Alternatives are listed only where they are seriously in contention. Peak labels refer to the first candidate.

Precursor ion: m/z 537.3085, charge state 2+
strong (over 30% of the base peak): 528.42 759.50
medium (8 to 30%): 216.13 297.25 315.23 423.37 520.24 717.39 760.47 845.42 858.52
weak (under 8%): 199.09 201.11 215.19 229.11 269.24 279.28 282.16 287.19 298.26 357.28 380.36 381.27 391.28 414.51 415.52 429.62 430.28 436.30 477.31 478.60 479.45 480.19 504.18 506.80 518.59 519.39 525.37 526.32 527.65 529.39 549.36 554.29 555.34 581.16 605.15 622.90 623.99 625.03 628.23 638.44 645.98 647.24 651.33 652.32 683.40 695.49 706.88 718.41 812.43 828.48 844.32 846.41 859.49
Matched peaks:
- y4, 436.30
- y7 +PLL, 759.50
- y7²⁺, 380.36
- y8 +V, 858.52
- b2 +NT, 216.13
- b3 +V, 315.23
- b5 +PL, 525.37
- b6 +L, 638.44
- b7 +G, 695.49
- b2-NH3, 199.09
- b3-H2O, 297.25
- a3, 287.19
- parent-H2O²⁺, 528.42
- y7 13C, 760.47
- y8 13C, 859.49
Best match: NTVPLLGFGR
Reliability: confident, 99%
Lower-ranked matches: none found
PTMs: none
Monoisotopic mass: 1072.6029 Da
Share of listed intensity explained: 54%
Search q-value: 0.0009
Observed mass: 1072.602 Da
Order not shown by the fragments: N1-T2, P4-L5, F8-R10

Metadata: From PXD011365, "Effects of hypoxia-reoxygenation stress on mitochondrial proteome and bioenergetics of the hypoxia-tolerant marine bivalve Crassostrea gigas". The analysed material came from Magallana gigas. Sample conditions: material: gill mitochondria; extract: phosphoprotein-enriched mitochondrial proteins. Cleavage enzyme: trypsin. Spectra were acquired by CID fragmentation. Low-resolution MS/MS; allow 0.5 m/z on fragment masses.